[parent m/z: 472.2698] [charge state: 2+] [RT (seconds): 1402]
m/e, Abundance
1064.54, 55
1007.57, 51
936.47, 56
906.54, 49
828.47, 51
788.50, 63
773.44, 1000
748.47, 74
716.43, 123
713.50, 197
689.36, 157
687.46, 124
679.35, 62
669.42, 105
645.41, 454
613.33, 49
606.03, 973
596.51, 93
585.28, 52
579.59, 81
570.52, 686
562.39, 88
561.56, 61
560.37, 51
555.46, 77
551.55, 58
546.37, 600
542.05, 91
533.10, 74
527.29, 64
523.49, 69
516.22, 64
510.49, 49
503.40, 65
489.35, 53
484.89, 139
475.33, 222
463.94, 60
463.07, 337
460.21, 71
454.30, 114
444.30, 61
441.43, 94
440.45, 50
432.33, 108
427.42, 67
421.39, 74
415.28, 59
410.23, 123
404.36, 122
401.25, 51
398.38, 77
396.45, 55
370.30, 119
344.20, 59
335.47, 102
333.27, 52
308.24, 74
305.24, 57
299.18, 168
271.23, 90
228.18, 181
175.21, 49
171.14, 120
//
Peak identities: 175.21 y1; 333.27 y3; 404.36 y4; 475.33 y5; 546.37 y6; 645.41 y7; 716.43 y8; 773.44 y9; 171.14 b2; 228.18 b3; 299.18 b4; 398.38 b5; 271.23 a4; 370.30 a5; 463.07 prec-H2O 2+
Ranking:
* AVGAVAAATGR, probability 0.99
Mods: none; Monoisotopic mass: 942.5247 Da; Precursor error: +0.4 ppm; Bond coverage: 8 of 10; Observed mass: 942.525 Da; Residues the ladder does not order: A1-V2, T9-G10

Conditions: Sample details: run type: fraction series; organism: Candidatus Nanohaloarchaeum antarcticus with Halorubrum lacusprofundi (enrichment co-culture); material: cells (whole cell protein extract); extract: SDS-PAGE gel slice, in-gel trypsin digest; fraction: gel slice below 52 kDa. Digestion was done with trypsin. The peptides were measured on Orbitrap Fusion Lumos. Expect fragment mass errors of up to 0.5 m/z.